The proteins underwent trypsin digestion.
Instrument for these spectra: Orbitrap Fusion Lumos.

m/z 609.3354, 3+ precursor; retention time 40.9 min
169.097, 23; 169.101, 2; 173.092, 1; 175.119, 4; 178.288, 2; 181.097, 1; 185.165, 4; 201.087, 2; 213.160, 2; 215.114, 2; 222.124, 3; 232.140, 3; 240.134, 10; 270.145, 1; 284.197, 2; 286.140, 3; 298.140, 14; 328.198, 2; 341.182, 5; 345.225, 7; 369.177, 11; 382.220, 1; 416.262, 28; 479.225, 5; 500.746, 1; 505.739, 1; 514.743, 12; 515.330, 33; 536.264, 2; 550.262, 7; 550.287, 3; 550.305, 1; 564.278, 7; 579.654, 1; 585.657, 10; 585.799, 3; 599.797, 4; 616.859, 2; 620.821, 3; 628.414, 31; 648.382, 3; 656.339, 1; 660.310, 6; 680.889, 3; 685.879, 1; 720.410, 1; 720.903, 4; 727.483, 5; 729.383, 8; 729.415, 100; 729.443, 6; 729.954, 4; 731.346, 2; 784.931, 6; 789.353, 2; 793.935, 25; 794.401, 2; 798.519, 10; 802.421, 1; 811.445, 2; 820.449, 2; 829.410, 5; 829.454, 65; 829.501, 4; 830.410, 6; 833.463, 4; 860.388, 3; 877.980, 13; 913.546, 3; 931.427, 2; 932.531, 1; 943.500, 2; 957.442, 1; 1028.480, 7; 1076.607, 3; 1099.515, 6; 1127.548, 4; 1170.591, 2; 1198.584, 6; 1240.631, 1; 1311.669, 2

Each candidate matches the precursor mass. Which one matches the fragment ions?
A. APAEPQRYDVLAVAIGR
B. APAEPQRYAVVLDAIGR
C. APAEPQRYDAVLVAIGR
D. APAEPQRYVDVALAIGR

C (APAEPQRYDAVLVAIGR). Matched b and y ions: 25 for A, 15 for B, 27 for C and 17 for D.

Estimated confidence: 0.99
Peak assignments: 175.119 is y1+ | 232.140 is y2+ | 345.225 is y3+ | 416.262 is y4+ | 515.330 is y5+ | 628.414 is y6+ | 727.483 is y7+ | 798.519 is y8+ | 913.546 is y9+ | 1076.607 is y10+ | 616.859 is y11++ | 680.889 is y12++ | 729.415 is y13++ | 793.935 is y14++ | 829.454 is y15++ | 877.980 is y16++ | 585.657 is y16+++ | 169.097 is b2+ | 240.134 is b3+ | 369.177 is b4+ | 1028.480 is b9+ | 514.743 is b9++ | 1099.515 is b10+ | 550.262 is b10++ | 1198.584 is b11+ | 599.797 is b11++ | 1311.669 is b12+ | 656.339 is b12++ | 215.114 is y2-NH3+ | 328.198 is y3-NH3+ | 720.410 is y13-H2O++ | 720.903 is y13-NH3++ | 784.931 is y14-H2O++ | 820.449 is y15-H2O++ | 222.124 is b3-H2O+ | 505.739 is b9-H2O++ | 341.182 is a4+ | 1170.591 is a11+ | 173.092 is int(AE-CO) | 185.165 is int(VL-CO) | 201.087 is int(AE) | 213.160 is int(VL) | 284.197 is int(AVL) | 286.140 is int(DAV) | 298.140 is int(PAE) | 382.220 is int(PQR) | 660.310 is int(PQRYD) | 731.346 is int(PQRYDA)